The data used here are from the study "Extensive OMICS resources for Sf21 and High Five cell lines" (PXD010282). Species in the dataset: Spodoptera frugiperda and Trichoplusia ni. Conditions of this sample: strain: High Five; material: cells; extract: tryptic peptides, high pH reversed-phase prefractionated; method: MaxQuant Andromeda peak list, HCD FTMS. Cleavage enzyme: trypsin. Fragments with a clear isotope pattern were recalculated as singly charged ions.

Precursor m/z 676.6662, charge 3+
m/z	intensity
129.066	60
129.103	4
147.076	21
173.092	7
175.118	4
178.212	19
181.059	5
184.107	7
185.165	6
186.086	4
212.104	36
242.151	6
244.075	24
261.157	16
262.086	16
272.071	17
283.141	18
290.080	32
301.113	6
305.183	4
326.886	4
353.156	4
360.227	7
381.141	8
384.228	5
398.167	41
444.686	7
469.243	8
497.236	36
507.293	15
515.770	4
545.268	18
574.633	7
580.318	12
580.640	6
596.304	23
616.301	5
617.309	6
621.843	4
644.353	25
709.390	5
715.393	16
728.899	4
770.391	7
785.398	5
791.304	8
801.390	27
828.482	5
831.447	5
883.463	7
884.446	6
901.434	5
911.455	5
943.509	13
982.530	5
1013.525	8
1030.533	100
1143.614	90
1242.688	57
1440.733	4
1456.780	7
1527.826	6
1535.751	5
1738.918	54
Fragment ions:
- 261.157: y2 +NK
- 360.227: y3 +V
- 507.293: y4 +F
- 644.353: y5 +H
- 715.393: y6 +A
- 828.482: y7 +L
- 943.509: y8 +D
- 1030.533: y9 +S
- 515.770: y9++
- 1143.614: y10 +I
- 1242.688: y11 +V
- 621.843: y11++
- 1456.780: y13 +DV
- 728.899: y13++
- 1527.826: y14 +A
- 1738.918: y16 +PN
- 290.080: b2 +EC[Carbamidomethyl]
- 129.103: y1-H2O
- 1013.525: y9-NH3
- 272.071: b2-H2O
- 262.086: a2
- 184.107: internal PN-CO
- 186.086: internal NA
- 212.104: internal PN
- 283.141: internal PNA
- 301.113: internal NAD
- 398.167: internal PNAD
- 497.236: internal PNADV
- 596.304: internal PNADVV
Suggested sequence: EC[Carbamidomethyl]PNADVVISDLAHFVNK 99%
Modified residues: carbamidomethylation on C2
Formula: C88H138N24O29S
Share of listed intensity explained: 66%
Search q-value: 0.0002
Organism: Trichoplusia ni
Measured neutral mass: 2026.977 Da
Order not shown by the fragments: E1-C2, P3-N4, D6-V7, N17-K18